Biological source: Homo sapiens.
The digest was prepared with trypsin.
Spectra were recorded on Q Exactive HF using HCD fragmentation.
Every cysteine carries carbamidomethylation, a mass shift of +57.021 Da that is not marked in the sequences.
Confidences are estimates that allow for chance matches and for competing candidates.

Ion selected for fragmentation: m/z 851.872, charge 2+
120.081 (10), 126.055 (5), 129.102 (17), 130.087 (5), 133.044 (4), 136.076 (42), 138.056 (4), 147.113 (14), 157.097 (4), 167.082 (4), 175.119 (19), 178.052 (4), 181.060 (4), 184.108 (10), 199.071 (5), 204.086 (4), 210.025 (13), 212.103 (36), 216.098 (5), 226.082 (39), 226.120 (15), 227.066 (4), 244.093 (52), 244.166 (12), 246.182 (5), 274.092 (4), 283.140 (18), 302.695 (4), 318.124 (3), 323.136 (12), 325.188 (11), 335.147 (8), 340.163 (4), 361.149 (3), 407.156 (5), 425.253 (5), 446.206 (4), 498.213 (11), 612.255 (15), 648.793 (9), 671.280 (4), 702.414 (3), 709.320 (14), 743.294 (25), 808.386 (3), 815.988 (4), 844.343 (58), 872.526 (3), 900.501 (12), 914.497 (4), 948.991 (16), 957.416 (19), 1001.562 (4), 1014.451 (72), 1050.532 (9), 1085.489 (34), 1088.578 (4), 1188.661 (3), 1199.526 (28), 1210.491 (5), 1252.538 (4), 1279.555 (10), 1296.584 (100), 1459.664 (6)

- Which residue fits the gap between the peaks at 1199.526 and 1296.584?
  The spacing comes out at 97.058. That corresponds to proline (P), residue mass 97.053.

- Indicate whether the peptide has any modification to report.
  No modification to report.

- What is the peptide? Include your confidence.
  ENYPNAGLTMNYCR
P(correct): 0.99

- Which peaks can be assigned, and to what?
  m/z 133.044: imm(C(cam))
m/z 136.076: imm(Y)
m/z 175.119: y1
m/z 184.108: internal-PN-CO
m/z 212.103: internal-PN
m/z 216.098: a2
m/z 226.082: b2-H2O
m/z 227.066: b2-NH3
m/z 244.093: b2
m/z 283.140: internal-PNA
m/z 318.124: y2-NH3
m/z 335.147: y2
m/z 340.163: internal-PNAG
m/z 407.156: b3
m/z 446.206: internal-YPNA
m/z 498.213: y3
m/z 612.255: y4
m/z 648.793: y11(2+)
m/z 671.280: b6-H2O
m/z 743.294: y5
m/z 844.343: y6
m/z 1014.451: y8
m/z 1085.489: y9
m/z 1199.526: y10
m/z 1279.555: y11-NH3
m/z 1296.584: y11

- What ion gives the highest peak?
  Peak m/z 1296.584 -> y11: the last 11 residues (PNAGLTMNYCR), charge 1+.

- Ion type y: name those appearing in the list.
  y1, y2, y3, y4, y5, y6, y8, y9, y10 and y11.